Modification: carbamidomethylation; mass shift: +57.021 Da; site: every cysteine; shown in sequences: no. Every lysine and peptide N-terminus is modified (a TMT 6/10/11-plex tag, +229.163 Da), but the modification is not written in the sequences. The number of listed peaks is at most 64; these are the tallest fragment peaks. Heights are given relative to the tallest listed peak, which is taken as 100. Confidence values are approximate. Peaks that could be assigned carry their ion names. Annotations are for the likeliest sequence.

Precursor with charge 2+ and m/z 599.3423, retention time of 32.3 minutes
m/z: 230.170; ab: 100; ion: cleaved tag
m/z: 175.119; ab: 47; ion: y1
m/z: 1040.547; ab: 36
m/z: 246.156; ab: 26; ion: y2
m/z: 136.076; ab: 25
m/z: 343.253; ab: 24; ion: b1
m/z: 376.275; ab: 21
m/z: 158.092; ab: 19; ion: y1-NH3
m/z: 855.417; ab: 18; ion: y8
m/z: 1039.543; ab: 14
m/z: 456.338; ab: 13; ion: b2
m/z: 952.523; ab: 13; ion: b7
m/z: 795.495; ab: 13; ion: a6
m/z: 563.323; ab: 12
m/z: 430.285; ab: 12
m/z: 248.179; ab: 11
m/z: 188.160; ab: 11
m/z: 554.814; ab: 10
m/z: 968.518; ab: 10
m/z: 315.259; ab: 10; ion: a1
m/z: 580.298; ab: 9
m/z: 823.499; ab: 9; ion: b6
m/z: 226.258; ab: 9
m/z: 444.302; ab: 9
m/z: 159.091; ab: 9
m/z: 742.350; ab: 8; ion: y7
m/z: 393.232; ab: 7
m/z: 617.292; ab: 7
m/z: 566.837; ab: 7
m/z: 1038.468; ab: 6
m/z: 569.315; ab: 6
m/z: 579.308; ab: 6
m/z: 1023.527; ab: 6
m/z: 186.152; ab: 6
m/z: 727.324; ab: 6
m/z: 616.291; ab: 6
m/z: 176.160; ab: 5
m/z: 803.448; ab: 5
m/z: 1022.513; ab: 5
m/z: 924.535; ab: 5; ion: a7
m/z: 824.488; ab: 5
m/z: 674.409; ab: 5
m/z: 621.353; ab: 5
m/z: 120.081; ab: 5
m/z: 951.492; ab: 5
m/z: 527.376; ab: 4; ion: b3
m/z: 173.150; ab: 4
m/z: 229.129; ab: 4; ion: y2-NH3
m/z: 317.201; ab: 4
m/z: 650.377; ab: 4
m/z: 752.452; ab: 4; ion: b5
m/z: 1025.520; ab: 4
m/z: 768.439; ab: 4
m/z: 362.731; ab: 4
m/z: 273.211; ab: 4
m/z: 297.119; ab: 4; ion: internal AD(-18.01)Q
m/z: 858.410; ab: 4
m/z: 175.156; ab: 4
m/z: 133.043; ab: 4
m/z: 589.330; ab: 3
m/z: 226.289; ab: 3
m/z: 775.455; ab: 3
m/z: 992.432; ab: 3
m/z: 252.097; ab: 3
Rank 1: LLAD(-18.01)QAEAR
Chance of being right: 85%
Close rivals: none
Modifications: dehydration on D4
Chemical formula: C49[13C]4H89N14[15N]O16
Precursor error: -1.3 ppm
Bond coverage: 7 of 8
From protein: Large ribosomal subunit protein eL19 (RPL19, P84098)
Precursor neutral mass: 1196.670 Da
Order not fixed by the main ion series: D4-Q5

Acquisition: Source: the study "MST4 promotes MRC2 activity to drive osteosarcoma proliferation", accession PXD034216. The sample analysed here came from Homo sapiens. Experimental condition: strain: SaOS-2; material: osteosarcoma cells; tmt mix: MST4 overexpression and empty vector control, three replicates each. Digestion enzyme: trypsin. Peptides were fragmented with HCD and the spectra were recorded on Orbitrap Fusion.